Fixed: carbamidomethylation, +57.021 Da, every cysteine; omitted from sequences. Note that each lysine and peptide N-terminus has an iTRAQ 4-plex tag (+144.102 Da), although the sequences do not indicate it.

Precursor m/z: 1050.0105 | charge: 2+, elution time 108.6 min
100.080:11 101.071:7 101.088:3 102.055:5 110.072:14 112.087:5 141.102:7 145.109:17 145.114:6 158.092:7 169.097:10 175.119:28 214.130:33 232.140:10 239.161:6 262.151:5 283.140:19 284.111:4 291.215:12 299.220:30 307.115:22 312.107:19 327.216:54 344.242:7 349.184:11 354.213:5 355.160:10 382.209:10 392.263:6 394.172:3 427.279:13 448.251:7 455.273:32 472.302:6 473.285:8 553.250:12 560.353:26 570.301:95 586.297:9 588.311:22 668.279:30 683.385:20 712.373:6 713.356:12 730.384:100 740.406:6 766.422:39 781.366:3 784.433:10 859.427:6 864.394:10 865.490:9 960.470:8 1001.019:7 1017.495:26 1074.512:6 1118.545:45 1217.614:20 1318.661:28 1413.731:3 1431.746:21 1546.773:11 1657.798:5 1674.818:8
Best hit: S[Phospho]IQDLTVTGTEPGQVSSR (confidence 0.99)
Theoretical neutral mass: 2098.0065 Da
Precursor mass error: -0.0 ppm
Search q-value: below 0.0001
Protein match: Mitogen-activated protein kinase kinase kinase 7 (Map3k7, Q62073)
Residues: 412-429
Organism: Mus musculus
Peak assignments:
100.080 11 unassigned
101.071 7 immonium Q
101.088 3 unassigned
102.055 5 immonium E
110.072 14 unassigned
112.087 5 immonium R-NH3
141.102 7 unassigned
145.109 17 cleaved tag
145.114 6 unassigned
158.092 7 y1-NH3
169.097 10 unassigned
175.119 28 y1
214.130 33 unassigned
232.140 10 unassigned
239.161 6 unassigned
262.151 5 y2
283.140 19 PGQ internal
284.111 4 a1
291.215 12 unassigned
299.220 30 unassigned
307.115 22 unassigned
312.107 19 b1
327.216 54 b2-H3PO4
344.242 7 unassigned
349.184 11 y3
354.213 5 unassigned
355.160 10 unassigned
382.209 10 PGQV internal
392.263 6 unassigned
394.172 3 unassigned
427.279 13 unassigned
448.251 7 y4
455.273 32 b3-H3PO4
472.302 6 unassigned
473.285 8 unassigned
553.250 12 b3
560.353 26 unassigned
570.301 95 b4-H3PO4
586.297 9 unassigned
588.311 22 unassigned
668.279 30 b4
683.385 20 b5-H3PO4
712.373 6 y7-H2O
713.356 12 y7-NH3
730.384 100 y7
740.406 6 unassigned
766.422 39 unassigned
781.366 3 b5
784.433 10 b6-H3PO4
859.427 6 y8
864.394 10 b6-H2O
865.490 9 unassigned
960.470 8 y9
1001.019 7 p-H3PO4++
1017.495 26 y10
1074.512 6 unassigned
1118.545 45 y11
1217.614 20 y12
1318.661 28 y13
1413.731 3 y14-H2O
1431.746 21 y14
1546.773 11 y15
1657.798 5 y16-NH3
1674.818 8 y16

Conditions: The sample derives from Mus musculus. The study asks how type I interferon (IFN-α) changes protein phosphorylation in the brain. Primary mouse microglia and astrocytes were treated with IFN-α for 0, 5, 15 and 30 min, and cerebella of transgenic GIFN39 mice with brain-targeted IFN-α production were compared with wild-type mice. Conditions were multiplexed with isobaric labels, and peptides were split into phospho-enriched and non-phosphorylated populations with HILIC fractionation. Experimental condition: material: primary astrocytes; extract: singly phosphorylated peptides; fraction: 2. The digesting enzyme was trypsin. The mass spectrometer was Q Exactive.